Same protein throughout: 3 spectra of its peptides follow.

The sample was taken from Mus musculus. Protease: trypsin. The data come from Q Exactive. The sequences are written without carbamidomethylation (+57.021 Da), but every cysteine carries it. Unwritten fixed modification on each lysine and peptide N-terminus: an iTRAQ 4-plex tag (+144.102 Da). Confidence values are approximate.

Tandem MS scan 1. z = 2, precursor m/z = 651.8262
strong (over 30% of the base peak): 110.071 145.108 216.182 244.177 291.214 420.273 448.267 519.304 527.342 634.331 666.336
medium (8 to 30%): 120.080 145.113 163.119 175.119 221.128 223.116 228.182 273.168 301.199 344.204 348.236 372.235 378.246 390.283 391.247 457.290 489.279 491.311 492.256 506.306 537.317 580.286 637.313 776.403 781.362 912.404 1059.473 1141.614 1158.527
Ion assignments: [(120.080, "immonium F"), (145.108, "tag ion"), (216.182, "a_1"), (244.177, "b_1"), (291.214, "y_1"), (378.246, "y_2"), (391.247, "b_2"), (489.279, "y_3-NH3"), (506.306, "y_3"), (637.313, "b_4"), (666.336, "y_4"), (781.362, "y_5"), (912.404, "y_6"), (1059.473, "y_7")]
Sequence: VFMN(deam)CQSK
Match confidence: firm, 99%
Alternative assignments: none close

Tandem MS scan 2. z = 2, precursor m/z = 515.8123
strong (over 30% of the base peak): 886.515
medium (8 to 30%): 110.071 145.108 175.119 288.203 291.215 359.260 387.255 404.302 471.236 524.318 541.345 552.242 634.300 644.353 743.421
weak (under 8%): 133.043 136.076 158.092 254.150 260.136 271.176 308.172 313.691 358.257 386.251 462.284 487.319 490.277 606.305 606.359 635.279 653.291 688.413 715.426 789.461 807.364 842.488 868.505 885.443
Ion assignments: [(145.108, "tag ion"), (158.092, "y_1-NH3"), (175.119, "y_1"), (254.150, "int. PGV"), (271.176, "y_5^2+"), (288.203, "y_2"), (462.284, "a_3"), (490.277, "b_3"), (524.318, "y_5-NH3"), (541.345, "y_5"), (644.353, "b_5"), (688.413, "y_6"), (715.426, "a_6"), (743.421, "b_6"), (789.461, "y_7")]
Sequence: PTFPGVIR
Match confidence: firm, 99%
Alternative assignments: none close

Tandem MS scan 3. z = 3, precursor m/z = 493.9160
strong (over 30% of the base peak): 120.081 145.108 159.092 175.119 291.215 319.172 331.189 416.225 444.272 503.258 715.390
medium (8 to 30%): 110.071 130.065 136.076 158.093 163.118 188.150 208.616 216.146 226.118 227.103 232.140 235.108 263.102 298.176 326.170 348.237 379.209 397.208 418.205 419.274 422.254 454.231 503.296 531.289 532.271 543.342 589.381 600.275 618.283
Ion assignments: [(120.081, "immonium F"), (145.108, "tag ion"), (158.093, "y_1-NH3"), (159.092, "immonium W"), (175.119, "y_1"), (208.616, "y_4^2+"), (232.140, "y_2"), (235.108, "int. DF-CO"), (263.102, "int. DF"), (319.172, "y_3"), (331.189, "b_1"), (416.225, "y_4"), (444.272, "b_2"), (503.258, "y_5"), (543.342, "b_3"), (600.275, "y_6-H2O"), (618.283, "y_6"), (715.390, "b_5")]
Sequence: WIVGDFDSPSGR
Match confidence: firm, 99%
Alternative assignments: none close

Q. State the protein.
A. UDP-glucose:glycoprotein glucosyltransferase 1 (Uggt1, Q6P5E4).